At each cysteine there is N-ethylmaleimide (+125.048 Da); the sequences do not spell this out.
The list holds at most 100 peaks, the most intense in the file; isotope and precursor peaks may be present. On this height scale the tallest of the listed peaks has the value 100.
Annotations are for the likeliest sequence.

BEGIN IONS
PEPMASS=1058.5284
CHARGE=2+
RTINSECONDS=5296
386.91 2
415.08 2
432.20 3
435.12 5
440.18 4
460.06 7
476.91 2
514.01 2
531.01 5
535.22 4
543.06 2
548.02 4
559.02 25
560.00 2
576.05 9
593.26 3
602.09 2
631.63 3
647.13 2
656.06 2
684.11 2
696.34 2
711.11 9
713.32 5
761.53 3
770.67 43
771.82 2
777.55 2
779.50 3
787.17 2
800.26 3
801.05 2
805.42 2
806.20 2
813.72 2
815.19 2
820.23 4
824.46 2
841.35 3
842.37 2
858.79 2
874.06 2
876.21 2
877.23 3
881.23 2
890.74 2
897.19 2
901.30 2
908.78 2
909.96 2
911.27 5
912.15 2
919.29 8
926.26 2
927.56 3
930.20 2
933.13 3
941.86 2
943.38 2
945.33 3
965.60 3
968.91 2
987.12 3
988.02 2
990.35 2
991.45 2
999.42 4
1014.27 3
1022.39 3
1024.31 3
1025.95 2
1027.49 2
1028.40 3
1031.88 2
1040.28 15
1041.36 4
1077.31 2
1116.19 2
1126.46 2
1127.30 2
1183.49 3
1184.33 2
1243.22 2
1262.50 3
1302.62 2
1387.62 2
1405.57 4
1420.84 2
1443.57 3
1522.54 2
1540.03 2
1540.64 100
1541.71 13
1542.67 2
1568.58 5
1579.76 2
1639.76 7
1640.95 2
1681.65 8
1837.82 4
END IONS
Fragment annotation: 435.12: y3 +RPY | 711.11: y5 +YI | 911.27: y7 +SL | 1183.49: y11 | 1443.57: y13 +PY | 1540.64: y14 +P | 770.67: y14^2+ | 1639.76: y15 +V | 576.05: b6 | 990.35: b10 | 1077.31: b11 +S | 1405.57: b15 | 1568.58: b16 +Y | 1681.65: b17 +I | 1837.82: b18 +R | 919.29: b18^2+ | 1022.39: y9-NH3 | 1522.54: y14-H2O | 460.06: b5-NH3 | 559.02: b6-NH3 | 560.00: b6-NH3 isotope | 912.15: y7 isotope | 1184.33: y11 isotope | 1541.71: y14 isotope | 1640.95: y15 isotope
Assignment: ANAGYVPPYGSGASLYIRPY
Chance of being right: 0.99
Modified residues: none | Formula: C99H142N24O28 | Error: -0.1 ppm | Share of listed intensity explained: 58% | Backbone bonds with an ion: 11 of 19 | Neutral mass: 2115.042 Da | Cleavage: one end was not made by the enzyme

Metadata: Proteins were proteolysed with trypsin. Setup: Orbitrap Fusion Lumos, CID. Fragment masses are of low resolution, good to about 0.5 m/z.